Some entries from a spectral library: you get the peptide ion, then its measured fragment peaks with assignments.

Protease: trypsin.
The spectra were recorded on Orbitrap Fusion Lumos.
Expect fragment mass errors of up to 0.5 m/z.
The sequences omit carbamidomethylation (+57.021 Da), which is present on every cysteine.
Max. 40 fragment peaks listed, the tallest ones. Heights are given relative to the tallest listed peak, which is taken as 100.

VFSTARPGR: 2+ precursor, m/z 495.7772
110.07	12	?
120.06	64	F immonium
129.14	17	?
171.13	7	?
175.15	34	y1
207.09	8	?
219.18	100	a2
235.06	9	?
242.05	6	?
247.13	47	b2
262.23	7	?
278.68	11	y5++
312.06	9	y3-NH3
318.13	8	?
329.21	62	y3
333.52	8	?
372.65	23	y7++
446.26	63	y8++
463.99	10	?
469.19	10	?
473.72	15	?
478.36	10	?
486.73	36	prec-H2O++
539.20	16	y5-NH3
588.33	27	?
640.35	22	y6-NH3
657.43	9	y6
662.21	20	b6
684.43	14	?
702.36	14	?
726.55	8	?
727.35	100	y7-NH3
735.26	9	?
744.41	41	y7
788.35	7	a8
816.42	12	b8
831.39	8	?
834.36	20	?
874.40	37	y8-NH3
891.35	10	y8
Reliability: high

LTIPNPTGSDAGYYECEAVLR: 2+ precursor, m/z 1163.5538
167.05	23	?
171.11	10	?
175.14	25	y1
184.17	23	?
187.16	14	a2
195.14	11	?
197.14	21	b2-H2O
199.10	14	?
211.39	10	?
212.17	100	?
213.06	7	?
215.14	21	b2
288.24	19	y2
309.23	9	?
310.18	24	b3-H2O
325.21	12	?
343.10	15	?
361.18	11	?
387.18	14	y3
393.16	12	?
422.23	7	?
440.16	12	y4-H2O
450.12	10	?
458.26	77	y4
459.19	13	y4 M+1
587.31	12	y5
588.28	8	?
747.29	34	y6
748.30	13	y6 M+1
749.28	7	?
873.31	8	?
876.31	19	y7
877.13	11	y7 M+1
885.66	19	?
894.30	12	y16++
894.91	57	?
1589.82	7	y14
1590.69	11	?
1691.73	11	?
1788.74	9	?
Reliability: high

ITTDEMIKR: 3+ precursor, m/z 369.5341
102.06	11	?
110.17	18	?
112.12	13	?
129.14	38	?
130.08	60	?
142.18	15	?
147.11	9	?
157.04	29	y1-H2O
171.09	11	?
175.06	100	y1
183.13	9	y4+++
185.07	21	?
187.15	15	a2
189.12	12	?
199.14	23	?
201.10	13	?
203.08	18	?
215.19	9	b2
217.11	24	?
218.14	14	?
243.18	15	?
245.06	24	?
286.26	19	?
289.19	10	?
300.10	10	?
303.21	23	y2
329.87	24	?
338.79	13	y5++
376.11	9	?
386.22	36	?
396.35	21	y6++
416.29	45	y3
446.75	18	y7++
466.33	9	?
547.26	66	y4
658.26	9	?
676.36	75	y5
791.40	99	y6
792.45	14	y6 M+1
892.40	15	y7
Reliability: high